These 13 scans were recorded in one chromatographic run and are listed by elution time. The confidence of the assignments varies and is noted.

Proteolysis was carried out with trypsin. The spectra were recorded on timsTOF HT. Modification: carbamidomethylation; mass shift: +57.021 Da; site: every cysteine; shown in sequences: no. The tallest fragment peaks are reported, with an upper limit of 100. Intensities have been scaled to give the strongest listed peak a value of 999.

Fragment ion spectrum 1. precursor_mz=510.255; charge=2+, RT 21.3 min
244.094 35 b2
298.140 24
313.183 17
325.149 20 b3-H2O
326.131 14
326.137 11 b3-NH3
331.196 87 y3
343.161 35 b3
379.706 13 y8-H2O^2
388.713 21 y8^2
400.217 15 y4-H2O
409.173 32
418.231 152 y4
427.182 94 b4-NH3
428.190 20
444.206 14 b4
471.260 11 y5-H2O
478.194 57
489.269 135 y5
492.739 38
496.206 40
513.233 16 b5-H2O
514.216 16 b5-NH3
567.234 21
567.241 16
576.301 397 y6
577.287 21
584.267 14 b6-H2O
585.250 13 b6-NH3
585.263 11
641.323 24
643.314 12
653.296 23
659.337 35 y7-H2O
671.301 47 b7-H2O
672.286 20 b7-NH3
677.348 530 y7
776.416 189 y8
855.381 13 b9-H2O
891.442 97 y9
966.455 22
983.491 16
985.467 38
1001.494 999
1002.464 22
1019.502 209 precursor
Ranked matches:
- QDVTSASPSK	99%
Modified residues: none | Matched intensity: 60% | Bond coverage: 7 of 9 | Precursor neutral mass: 1018.495 Da | Residues whose order the peaks leave open: P8-K10

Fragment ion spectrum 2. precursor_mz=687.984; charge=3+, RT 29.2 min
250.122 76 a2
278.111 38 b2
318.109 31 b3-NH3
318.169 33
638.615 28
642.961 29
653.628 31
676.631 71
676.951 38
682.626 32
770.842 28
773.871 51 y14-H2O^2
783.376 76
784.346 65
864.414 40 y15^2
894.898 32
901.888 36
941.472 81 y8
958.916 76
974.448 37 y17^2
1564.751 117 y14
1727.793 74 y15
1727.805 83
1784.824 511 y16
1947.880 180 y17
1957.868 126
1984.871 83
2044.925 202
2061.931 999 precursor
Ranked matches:
- NYGYGEDGKHHETNLEAK	90%
Modified residues: none | Matched intensity: 68% | Bond coverage: 5 of 17 | Precursor neutral mass: 2060.930 Da | Residues whose order the peaks leave open: G5-H10, H11-K18

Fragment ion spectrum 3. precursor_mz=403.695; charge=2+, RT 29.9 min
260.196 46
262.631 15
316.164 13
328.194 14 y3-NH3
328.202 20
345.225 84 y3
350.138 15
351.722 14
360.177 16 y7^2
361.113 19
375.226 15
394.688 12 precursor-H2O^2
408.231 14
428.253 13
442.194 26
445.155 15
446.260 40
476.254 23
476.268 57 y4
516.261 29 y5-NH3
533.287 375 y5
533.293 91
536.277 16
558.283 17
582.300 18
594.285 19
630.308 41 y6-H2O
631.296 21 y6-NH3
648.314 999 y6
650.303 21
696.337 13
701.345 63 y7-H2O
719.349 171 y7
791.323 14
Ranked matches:
- SADGMGIR	99%
Modified residues: none | Matched intensity: 79% | Bond coverage: 5 of 7 | Precursor neutral mass: 805.375 Da | Residues whose order the peaks leave open: G6-R8

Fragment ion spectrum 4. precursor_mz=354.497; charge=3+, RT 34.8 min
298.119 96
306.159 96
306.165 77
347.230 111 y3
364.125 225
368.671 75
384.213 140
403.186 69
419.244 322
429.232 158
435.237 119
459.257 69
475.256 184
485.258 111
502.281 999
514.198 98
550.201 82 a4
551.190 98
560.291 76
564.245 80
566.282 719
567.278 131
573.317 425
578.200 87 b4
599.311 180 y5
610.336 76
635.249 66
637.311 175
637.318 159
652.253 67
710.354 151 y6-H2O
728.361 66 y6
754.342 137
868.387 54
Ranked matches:
- M(+15.99)WEDHLSK	90%
Modified residues: oxidation on M1 | Matched intensity: 12% | Bond coverage: 4 of 7 | Precursor neutral mass: 1060.469 Da | Residues whose order the peaks leave open: M1-W2, L6-K8

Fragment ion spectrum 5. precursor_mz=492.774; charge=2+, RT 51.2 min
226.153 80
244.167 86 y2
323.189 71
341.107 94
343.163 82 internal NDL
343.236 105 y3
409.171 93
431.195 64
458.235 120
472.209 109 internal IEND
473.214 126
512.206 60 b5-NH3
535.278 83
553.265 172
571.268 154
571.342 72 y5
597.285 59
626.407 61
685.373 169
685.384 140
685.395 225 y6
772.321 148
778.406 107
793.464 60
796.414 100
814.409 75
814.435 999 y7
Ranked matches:
- GIENDLVPK	99%
Modified residues: none | Matched intensity: 47% | Bond coverage: 5 of 8 | Precursor neutral mass: 983.533 Da | Residues whose order the peaks leave open: G1-I2, D5-L6, P8-K9

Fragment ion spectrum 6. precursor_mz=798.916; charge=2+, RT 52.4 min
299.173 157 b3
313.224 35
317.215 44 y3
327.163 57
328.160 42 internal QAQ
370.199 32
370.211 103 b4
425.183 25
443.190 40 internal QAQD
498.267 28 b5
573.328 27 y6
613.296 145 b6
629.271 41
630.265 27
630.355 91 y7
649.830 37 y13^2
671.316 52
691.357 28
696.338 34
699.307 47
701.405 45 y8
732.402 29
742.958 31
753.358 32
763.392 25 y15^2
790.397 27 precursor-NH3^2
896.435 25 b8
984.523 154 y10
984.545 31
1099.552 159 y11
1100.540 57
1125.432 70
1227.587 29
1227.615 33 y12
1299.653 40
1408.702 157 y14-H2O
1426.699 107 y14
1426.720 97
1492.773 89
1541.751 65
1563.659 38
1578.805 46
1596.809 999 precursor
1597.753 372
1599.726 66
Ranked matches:
- AVQAQDWPAGGQALGK	99%
Modified residues: none | Matched intensity: 62% | Bond coverage: 10 of 15 | Precursor neutral mass: 1595.817 Da | Residues whose order the peaks leave open: W7-P8, G11-A13, L14-K16

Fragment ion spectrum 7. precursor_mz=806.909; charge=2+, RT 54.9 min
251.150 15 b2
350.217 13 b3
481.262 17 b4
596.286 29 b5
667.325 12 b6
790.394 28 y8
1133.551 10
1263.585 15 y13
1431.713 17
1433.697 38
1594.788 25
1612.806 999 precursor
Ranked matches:
- HLVMDAGVGETLEGGK	90%
Modified residues: none | Matched intensity: 93% | Bond coverage: 6 of 15 | Precursor neutral mass: 1611.803 Da | Residues whose order the peaks leave open: H1-L2, G7-V8, G9-K16

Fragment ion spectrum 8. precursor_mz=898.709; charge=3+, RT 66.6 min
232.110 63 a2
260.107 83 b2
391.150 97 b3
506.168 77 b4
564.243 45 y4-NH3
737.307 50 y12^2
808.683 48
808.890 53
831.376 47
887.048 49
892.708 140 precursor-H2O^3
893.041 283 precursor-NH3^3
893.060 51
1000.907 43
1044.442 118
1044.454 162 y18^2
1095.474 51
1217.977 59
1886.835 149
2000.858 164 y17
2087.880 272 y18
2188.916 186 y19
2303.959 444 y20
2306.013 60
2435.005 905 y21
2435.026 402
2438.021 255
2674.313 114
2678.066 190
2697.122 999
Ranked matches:
- CVMDTSDAEIVFDEAGVCNHCHK	90%
Modified residues: only the fixed ones | Matched intensity: 53% | Bond coverage: 6 of 22 | Precursor neutral mass: 2693.105 Da | Residues whose order the peaks leave open: C1-V2, D7-V11, F12-K23

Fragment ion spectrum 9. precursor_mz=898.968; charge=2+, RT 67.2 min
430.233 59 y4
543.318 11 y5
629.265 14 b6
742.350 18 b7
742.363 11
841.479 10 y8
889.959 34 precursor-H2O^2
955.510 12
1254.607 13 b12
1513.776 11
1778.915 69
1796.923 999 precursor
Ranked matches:
- EFASGHIVDALNIPADK	90%
Modified residues: none | Matched intensity: 92% | Bond coverage: 5 of 16 | Precursor neutral mass: 1795.921 Da | Residues whose order the peaks leave open: E1-H6, V8-D9, A10-N12, P14-K17

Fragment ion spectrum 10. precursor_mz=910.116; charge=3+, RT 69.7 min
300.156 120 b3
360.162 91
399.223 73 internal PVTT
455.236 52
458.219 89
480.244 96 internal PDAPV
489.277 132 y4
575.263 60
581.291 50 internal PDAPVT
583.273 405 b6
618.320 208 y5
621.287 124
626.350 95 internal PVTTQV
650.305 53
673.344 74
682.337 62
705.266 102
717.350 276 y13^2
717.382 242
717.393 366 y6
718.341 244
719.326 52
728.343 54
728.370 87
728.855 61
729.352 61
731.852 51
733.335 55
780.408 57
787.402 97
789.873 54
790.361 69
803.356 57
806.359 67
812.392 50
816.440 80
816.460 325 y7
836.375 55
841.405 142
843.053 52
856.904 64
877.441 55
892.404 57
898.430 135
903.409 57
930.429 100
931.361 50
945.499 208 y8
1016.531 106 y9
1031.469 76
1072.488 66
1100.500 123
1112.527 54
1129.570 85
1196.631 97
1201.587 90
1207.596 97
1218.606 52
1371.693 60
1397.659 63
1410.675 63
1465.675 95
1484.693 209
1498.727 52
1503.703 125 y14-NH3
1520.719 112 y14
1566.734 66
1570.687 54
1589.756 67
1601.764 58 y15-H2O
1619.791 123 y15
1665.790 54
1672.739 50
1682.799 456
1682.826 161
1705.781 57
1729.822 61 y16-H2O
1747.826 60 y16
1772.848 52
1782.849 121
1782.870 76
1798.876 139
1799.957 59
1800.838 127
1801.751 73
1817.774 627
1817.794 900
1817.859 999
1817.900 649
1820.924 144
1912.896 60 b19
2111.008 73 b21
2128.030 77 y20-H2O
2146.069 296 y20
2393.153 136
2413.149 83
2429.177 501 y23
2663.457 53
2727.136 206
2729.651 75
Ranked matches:
- DLAPDAPVTTQVSTDSNAEVVENSLR	90%
Modified residues: none | Matched intensity: 29% | Bond coverage: 12 of 25 | Precursor neutral mass: 2727.326 Da | Residues whose order the peaks leave open: D1-A3, P4-A6, P7-T10, T14-N17, N23-R26

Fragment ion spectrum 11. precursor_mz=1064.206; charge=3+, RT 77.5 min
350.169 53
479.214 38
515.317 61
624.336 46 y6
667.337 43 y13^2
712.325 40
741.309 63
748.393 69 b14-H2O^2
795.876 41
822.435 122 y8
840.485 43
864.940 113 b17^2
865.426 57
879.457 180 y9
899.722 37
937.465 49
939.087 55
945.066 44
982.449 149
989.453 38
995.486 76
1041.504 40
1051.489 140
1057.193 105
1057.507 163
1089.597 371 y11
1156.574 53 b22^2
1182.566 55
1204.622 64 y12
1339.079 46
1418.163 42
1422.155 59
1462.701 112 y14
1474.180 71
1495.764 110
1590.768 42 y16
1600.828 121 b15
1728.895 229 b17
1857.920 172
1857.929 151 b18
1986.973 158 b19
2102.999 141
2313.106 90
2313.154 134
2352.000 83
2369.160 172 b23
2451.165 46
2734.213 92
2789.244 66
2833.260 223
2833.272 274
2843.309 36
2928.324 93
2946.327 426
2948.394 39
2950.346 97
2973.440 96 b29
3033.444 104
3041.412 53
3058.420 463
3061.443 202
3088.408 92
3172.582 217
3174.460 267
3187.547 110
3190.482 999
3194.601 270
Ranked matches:
- KVPEDTLSLQAMTVSGAEEDPLGPTSGYVAK	90%
Modified residues: none | Matched intensity: 25% | Bond coverage: 9 of 30 | Precursor neutral mass: 3189.596 Da | Residues whose order the peaks leave open: K1-S15, G16-A17, P21-L22, P24-T25, S26-V29, A30-K31

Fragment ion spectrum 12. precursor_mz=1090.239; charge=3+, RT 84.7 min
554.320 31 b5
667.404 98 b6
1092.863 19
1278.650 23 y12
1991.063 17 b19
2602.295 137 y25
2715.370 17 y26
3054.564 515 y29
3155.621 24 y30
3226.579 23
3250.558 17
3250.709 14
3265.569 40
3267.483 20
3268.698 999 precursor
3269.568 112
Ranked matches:
- ITPELIPSPFAAQGDKDPIPQTSSTGFANLR	60%
Precursor neutral mass: 3267.695 Da

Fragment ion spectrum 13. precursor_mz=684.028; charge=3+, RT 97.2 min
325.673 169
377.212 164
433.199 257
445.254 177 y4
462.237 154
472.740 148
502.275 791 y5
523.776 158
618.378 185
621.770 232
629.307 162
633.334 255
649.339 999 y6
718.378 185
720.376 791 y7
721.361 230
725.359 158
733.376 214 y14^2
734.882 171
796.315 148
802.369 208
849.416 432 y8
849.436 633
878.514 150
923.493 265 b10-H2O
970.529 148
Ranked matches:
- ELIGATPASTFLEAFGNGVR	90%
Modified residues: none | Matched intensity: 48% | Bond coverage: 6 of 19 | Precursor neutral mass: 2049.062 Da | Residues whose order the peaks leave open: E1-T6, P7-L12, N17-R20